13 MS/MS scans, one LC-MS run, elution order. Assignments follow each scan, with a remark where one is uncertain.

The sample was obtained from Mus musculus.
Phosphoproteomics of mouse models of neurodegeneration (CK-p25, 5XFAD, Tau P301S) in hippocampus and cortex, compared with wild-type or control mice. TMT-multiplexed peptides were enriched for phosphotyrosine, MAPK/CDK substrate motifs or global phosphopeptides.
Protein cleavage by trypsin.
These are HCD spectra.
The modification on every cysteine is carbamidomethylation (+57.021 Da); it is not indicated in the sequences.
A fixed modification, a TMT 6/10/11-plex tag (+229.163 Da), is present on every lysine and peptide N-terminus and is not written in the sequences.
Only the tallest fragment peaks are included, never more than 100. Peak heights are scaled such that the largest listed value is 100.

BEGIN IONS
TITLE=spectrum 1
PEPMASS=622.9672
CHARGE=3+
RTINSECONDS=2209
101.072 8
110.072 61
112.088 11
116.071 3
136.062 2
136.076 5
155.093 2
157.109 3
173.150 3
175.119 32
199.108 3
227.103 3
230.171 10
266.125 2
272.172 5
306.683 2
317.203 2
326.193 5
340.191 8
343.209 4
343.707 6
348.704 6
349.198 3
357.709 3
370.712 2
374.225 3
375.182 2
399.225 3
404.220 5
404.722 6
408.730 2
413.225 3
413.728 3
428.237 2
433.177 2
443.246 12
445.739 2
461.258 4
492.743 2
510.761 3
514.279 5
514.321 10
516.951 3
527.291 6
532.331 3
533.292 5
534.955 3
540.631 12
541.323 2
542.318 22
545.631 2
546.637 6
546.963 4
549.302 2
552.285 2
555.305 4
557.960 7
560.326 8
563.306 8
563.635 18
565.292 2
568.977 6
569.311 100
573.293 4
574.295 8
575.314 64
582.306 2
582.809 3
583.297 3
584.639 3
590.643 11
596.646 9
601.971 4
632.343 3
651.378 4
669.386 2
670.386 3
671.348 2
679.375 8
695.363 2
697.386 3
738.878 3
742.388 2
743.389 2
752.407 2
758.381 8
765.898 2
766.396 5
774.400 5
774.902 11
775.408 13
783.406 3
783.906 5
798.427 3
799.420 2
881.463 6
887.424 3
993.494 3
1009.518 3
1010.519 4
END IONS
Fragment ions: nothing assigned
Putative peptide: not identified

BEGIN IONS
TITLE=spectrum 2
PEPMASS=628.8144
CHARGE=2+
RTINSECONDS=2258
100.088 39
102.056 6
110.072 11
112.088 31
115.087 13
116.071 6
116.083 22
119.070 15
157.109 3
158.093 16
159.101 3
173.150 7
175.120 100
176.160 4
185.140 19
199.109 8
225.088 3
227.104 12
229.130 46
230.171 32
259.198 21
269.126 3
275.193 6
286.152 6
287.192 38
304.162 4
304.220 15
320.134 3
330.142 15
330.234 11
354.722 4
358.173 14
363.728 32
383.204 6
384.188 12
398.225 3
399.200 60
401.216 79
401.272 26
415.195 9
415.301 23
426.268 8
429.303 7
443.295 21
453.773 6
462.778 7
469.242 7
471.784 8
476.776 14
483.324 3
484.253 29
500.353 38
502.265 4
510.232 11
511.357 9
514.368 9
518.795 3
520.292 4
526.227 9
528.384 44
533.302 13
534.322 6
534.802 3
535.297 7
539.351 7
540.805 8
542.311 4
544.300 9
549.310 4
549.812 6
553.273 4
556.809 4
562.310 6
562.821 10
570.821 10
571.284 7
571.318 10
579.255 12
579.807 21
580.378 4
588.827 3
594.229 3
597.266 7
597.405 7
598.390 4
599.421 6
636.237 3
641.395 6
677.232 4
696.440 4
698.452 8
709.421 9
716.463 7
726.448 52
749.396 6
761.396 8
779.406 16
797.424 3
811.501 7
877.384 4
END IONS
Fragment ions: nothing assigned
Putative peptide: no reliable match

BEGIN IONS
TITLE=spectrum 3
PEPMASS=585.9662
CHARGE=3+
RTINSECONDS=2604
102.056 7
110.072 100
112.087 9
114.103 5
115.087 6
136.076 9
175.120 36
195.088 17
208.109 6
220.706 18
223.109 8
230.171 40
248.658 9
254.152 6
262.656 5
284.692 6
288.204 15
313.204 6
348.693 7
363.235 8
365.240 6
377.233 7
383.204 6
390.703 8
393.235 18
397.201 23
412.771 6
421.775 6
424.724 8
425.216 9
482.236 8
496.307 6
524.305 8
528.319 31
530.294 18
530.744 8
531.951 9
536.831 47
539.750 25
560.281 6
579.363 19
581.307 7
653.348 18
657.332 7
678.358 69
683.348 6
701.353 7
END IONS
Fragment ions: tag ion 230.171 | y1 175.120 | b4^2+ 397.201 | y2 288.204 | imm(R-NH3) 112.087 | imm(Y) 136.076 | y6^2+ 424.724 | y7^2+ 482.236 | imm(E) 102.056 | y8^2+ 560.281
Putative peptide: DYERDQERM[+15.9949]IR, 20%; SSDRRNSLEGYSR, 10%

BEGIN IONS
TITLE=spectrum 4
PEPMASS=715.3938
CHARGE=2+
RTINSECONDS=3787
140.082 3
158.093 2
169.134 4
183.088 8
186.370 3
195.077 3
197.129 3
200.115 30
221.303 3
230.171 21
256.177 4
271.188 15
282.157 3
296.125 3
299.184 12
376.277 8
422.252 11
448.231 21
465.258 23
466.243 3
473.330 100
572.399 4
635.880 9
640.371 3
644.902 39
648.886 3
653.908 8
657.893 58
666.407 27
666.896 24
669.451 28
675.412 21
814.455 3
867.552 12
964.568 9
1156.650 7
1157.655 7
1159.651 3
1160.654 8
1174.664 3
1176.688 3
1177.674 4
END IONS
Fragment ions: nothing assigned
Putative peptide: unidentified

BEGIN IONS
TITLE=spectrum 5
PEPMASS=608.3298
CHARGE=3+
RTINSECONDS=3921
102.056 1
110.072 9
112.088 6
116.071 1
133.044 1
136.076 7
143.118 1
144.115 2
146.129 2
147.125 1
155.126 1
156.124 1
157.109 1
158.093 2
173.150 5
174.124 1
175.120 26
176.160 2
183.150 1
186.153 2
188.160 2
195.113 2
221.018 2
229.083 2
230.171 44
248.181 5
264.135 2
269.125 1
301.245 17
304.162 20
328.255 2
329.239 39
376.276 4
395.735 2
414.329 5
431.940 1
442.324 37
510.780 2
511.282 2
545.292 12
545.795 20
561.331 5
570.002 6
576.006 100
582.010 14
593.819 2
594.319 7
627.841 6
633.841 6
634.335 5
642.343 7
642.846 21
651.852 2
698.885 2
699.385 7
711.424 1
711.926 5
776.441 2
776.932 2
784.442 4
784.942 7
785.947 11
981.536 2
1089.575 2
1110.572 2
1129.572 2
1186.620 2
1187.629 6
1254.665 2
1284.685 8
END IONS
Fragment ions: tag ion 230.171 | b1 329.239 | b2 442.324 | y1 175.120 | y2 304.162 | a1 301.245 | y7-H3PO4^2+ 545.292 | y9-H3PO4^2+ 642.343 | imm(R-NH3) 112.088 | a2 414.329 | y8-H3PO4^2+ 593.819 | y8-H3PO4 1186.620 | y10-H3PO4^2+ 698.885 | y1-NH3 158.093 | y4^2+ 395.735 | y6^2+ isotope 511.282 | y7-H3PO4 1089.575 | y6^2+ 510.780 | y1-H2O 157.109 | imm(E) 102.056 | b9-H3PO4^2+ 711.424
Putative peptide: VLPPS[+79.9663]TEKEER, 85%; VLPPST[+79.9663]EKEER, 10%

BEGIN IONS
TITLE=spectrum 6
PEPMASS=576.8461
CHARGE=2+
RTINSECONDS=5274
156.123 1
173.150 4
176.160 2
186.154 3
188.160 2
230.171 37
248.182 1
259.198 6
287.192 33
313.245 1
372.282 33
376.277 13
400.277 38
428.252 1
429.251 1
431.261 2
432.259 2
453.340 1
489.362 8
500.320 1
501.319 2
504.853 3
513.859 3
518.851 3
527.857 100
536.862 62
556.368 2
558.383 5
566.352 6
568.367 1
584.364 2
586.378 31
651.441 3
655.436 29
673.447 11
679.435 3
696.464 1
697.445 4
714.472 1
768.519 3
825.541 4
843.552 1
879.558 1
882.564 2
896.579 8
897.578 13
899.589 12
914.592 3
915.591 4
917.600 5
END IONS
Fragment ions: nothing assigned
Putative peptide: unidentified

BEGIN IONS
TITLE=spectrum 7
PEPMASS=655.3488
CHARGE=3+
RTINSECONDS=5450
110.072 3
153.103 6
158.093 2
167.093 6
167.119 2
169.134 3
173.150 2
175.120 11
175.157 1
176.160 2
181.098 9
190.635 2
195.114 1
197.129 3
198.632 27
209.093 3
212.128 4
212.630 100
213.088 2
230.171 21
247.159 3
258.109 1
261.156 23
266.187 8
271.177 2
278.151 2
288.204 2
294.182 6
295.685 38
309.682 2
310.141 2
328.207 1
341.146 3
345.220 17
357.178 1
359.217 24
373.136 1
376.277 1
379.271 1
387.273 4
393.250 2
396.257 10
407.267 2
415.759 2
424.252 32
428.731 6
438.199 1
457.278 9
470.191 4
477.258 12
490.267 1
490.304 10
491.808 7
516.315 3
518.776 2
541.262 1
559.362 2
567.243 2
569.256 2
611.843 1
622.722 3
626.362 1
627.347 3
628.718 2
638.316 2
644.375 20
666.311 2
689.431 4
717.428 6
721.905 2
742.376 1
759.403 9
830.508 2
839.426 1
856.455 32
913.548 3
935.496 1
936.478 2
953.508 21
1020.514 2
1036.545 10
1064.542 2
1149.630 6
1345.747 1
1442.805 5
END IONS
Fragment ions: nothing assigned
Putative peptide: not identified

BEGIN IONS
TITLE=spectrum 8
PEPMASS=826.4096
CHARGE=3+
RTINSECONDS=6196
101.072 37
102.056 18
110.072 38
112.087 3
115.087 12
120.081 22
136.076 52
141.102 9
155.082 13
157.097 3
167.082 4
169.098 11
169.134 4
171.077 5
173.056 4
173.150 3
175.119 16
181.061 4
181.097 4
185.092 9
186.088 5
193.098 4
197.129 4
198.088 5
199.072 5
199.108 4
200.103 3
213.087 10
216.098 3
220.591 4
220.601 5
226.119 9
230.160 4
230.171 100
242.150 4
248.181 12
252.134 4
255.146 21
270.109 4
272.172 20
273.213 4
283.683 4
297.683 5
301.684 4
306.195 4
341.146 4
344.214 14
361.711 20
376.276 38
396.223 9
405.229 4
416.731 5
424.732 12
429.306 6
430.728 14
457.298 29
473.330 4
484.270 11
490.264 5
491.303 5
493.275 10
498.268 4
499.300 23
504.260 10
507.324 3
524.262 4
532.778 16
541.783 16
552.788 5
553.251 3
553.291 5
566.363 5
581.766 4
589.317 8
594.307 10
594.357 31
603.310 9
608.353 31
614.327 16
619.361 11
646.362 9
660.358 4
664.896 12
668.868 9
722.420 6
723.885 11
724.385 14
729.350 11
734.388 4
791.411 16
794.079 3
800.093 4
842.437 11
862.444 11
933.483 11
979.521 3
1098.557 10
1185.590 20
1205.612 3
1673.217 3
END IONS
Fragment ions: tag ion 230.171 | y1 376.276 | imm(Q) 101.072 | imm(F) 120.081 | imm(E) 102.056 | y5 791.411 | b5-H3PO4^2+ 430.728 | b10-H3PO4^2+ isotope 724.385 | y7 933.483 | y6 862.444 | y3 619.361 | b10-H3PO4^2+ 723.885 | b6-H3PO4^2+ 504.260 | b8-H3PO4^2+ 603.310 | b7-H3PO4^2+ isotope 553.291 | b7-H3PO4^2+ 552.788 | y2 491.303 | y4 734.388 | b3-H3PO4^2+ 301.684 | imm(R-NH3) 112.087 | b8-H3PO4 1205.612 | b6^2+ 553.251
Putative peptide: FS[+79.9663]REEFPTLQAAGDQDK, 99%

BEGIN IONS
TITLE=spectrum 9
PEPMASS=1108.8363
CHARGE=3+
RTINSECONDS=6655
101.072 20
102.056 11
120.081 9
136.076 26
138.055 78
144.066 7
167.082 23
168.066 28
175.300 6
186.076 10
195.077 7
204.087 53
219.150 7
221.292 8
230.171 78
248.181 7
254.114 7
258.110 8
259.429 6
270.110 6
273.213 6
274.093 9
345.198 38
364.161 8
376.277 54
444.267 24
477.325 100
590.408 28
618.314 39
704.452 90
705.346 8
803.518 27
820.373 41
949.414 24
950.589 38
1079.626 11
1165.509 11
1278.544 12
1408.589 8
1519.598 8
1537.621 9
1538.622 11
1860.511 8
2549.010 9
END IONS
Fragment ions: nothing assigned
Putative peptide: no confident match

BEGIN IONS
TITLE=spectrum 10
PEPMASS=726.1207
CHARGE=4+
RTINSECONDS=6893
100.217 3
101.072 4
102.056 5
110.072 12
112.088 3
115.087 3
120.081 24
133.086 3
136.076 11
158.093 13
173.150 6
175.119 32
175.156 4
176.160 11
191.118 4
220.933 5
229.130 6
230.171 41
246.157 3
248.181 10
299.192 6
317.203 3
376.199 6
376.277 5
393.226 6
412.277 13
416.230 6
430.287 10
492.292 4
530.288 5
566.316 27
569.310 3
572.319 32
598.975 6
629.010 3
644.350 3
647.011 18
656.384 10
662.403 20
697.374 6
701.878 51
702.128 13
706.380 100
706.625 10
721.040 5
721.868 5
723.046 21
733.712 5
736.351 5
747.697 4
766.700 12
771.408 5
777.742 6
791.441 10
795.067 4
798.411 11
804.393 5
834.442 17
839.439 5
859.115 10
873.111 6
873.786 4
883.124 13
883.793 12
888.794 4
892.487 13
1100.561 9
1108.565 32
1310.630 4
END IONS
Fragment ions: nothing assigned
Putative peptide: none found

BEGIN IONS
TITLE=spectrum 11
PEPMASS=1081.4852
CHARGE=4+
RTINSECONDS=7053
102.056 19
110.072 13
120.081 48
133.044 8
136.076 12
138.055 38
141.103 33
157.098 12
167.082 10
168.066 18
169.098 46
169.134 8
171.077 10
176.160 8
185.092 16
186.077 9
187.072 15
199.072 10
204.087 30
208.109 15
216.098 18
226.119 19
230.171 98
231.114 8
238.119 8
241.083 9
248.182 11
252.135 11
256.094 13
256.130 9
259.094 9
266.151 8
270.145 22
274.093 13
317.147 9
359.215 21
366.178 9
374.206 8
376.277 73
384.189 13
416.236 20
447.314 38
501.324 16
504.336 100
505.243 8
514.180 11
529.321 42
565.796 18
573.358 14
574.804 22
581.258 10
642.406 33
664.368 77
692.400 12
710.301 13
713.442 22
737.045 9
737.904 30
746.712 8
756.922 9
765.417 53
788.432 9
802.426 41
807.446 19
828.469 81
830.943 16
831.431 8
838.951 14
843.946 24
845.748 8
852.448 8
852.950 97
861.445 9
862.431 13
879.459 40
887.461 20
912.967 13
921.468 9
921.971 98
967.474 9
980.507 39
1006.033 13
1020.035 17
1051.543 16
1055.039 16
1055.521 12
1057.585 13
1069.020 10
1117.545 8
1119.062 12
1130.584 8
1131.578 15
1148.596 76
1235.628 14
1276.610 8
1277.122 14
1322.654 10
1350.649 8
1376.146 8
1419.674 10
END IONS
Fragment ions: nothing assigned
Putative peptide: unassigned

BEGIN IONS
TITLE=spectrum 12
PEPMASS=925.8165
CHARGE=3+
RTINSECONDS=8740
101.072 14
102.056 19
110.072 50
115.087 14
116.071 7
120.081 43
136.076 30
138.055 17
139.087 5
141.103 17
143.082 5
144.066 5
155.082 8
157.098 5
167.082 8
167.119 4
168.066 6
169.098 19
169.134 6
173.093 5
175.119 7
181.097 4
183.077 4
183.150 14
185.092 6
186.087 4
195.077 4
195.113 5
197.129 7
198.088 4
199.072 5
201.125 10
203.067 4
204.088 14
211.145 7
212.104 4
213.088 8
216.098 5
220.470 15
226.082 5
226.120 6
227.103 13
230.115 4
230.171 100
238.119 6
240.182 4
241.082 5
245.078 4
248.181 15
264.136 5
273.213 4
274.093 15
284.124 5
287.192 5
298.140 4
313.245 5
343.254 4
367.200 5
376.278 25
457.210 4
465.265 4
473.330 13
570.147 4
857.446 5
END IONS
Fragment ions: nothing assigned
Putative peptide: none found

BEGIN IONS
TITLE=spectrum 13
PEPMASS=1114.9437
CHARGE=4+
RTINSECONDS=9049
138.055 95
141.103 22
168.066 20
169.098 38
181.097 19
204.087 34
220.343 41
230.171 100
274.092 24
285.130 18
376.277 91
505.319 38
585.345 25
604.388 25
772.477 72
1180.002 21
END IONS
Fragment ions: nothing assigned
Putative peptide: no confident match